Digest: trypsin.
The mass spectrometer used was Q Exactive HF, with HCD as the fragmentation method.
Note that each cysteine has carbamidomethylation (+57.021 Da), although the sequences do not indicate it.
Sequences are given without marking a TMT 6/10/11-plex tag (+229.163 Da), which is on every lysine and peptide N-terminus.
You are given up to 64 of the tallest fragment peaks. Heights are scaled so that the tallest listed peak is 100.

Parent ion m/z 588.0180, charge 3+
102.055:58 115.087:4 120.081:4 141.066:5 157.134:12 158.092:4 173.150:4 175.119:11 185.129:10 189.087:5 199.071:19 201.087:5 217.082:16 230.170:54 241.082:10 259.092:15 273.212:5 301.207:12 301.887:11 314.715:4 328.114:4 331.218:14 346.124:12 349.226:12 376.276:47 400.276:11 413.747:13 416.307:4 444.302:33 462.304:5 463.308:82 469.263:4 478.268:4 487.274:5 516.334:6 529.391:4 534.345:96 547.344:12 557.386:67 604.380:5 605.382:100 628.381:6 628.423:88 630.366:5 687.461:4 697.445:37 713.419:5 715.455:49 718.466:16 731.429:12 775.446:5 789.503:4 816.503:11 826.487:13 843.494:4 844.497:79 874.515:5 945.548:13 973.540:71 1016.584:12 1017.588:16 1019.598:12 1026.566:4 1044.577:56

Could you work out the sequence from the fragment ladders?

Taking the precursor at m/z 588.0180 with its charge of 3+, we get a neutral mass of 1761.032 Da.

We read the y series from the C-terminus, starting from water plus a proton (19.018):
y1 376.276: +357.258 = K(+229.16)
y2 463.308: +87.032 = S
y3 534.345: +71.037 = A
y4 605.382: +71.037 = A
y5 718.466: +113.084 = L/I
y6 789.503: +71.037 = A
What remains between the final y ion and the whole peptide (MH+)? 972.54 = residues left unassigned

b fragments, read from the N-terminus, starting with one proton (1.007):
b1 331.218: +330.211 = T with the terminal +229.16
b2 444.302: +113.084 = L/I
b3 557.386: +113.084 = L/I
b4 628.423: +71.037 = A
b5 715.455: +87.032 = S
b6 844.497: +129.042 = E
b7 973.540: +129.043 = E
b8 1044.577: +71.037 = A

TLLASEEAIAASK, calculated mass 1761.029 Da, is the peptide that was matched. These steps cannot tell L from I.

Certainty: 0.99
Marked peaks: 376.276 y1; 463.308 y2; 534.345 y3; 605.382 y4; 718.466 y5; 789.503 y6; 331.218 b1; 444.302 b2; 557.386 b3; 628.423 b4; 715.455 b5; 844.497 b6; 973.540 b7; 1044.577 b8; 516.334 y3-18; 697.445 b5-18; 826.487 b6-18; 1026.566 b8-18; 416.307 a2; 529.391 a3; 687.461 a5; 816.503 a6; 945.548 a7; 1016.584 a8; 157.134 internal LA-28; 185.129 internal LA; 189.087 internal SE-28; 199.071 internal SE-18; 201.087 internal EA; 217.082 internal SE; 241.082 internal EE-18; 259.092 internal EE; 328.114 internal SEE-18; 346.124 internal SEE; 102.055 immonium E; 230.170 cleaved tag